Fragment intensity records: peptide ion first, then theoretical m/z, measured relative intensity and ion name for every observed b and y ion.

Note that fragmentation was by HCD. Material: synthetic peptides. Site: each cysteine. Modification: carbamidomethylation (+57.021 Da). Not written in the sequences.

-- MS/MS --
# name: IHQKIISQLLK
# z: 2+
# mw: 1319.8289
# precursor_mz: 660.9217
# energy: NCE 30
mass/charge  Rel. Int.  annotation
147.113  25  y1
251.150  100  b2
260.197  19  y2
373.281  3  y3
379.209  41  b3
474.785  12  b8^2
507.304  3  b4
531.327  22  b9^2
535.850  6  y9^2
588.372  22  y5
604.380  100  y10^2
620.388  9  b5
701.456  25  y6
733.472  12  b6
814.540  31  y7
942.635  50  y8
948.562  9  b8
1061.647  16  b9
1070.693  84  y9
1174.731  6  b10

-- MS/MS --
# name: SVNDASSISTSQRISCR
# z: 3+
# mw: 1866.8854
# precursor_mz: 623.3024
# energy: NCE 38
mass/charge  Rel. Int.  annotation
175.119  33  y1
187.108  35  b2
301.151  5  b3
335.150  5  y2
410.216  3  y6^2
416.178  4  b4
422.182  14  y3
453.732  6  y7^2
504.256  6  y8^2
535.266  12  y4
547.772  35  y9^2
604.314  20  y10^2
647.830  46  y11^2
691.346  76  y12^2
726.865  100  y13^2
767.379  3  b15^2
784.378  42  y14^2
841.400  73  y15^2
847.394  6  b16^2
962.443  5  b10
1094.537  3  y9

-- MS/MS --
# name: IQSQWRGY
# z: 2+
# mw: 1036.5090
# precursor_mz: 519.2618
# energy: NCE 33
mass/charge  Rel. Int.  annotation
239.103  1  y2
242.150  15  b2
329.182  5  b3
395.204  5  y3
581.283  13  y4
709.342  10  y5
796.374  100  y6
924.432  23  y7

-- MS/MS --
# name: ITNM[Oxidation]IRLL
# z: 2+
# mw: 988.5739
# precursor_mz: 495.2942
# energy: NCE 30
mass/charge  Rel. Int.  annotation
132.102  3  y1
215.139  44  b2
245.186  5  y2
329.182  5  b3
373.205  8  b6^2
388.228  22  y6^2
401.287  21  y3
429.747  7  b7^2
438.752  28  y7^2
476.217  5  b4
514.371  27  y4
661.407  24  y5
745.403  7  b6
775.449  100  y6
858.487  7  b7
876.497  77  y7

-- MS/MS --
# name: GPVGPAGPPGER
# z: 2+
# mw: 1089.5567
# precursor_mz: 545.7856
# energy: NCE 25
mass/charge  Rel. Int.  annotation
155.081  38  b2
175.119  4  y1
254.150  27  b3
311.171  34  b4
361.183  2  y3
390.704  40  y8^2
408.224  3  b5
419.214  56  y9^2
458.236  4  y4
468.749  6  y10^2
479.261  19  b6
517.275  16  y11^2
536.283  16  b7
555.289  37  y5
612.310  33  y6
633.336  2  b8
683.347  10  y7
780.400  82  y8
837.421  100  y9
916.452  3  b11
936.490  24  y10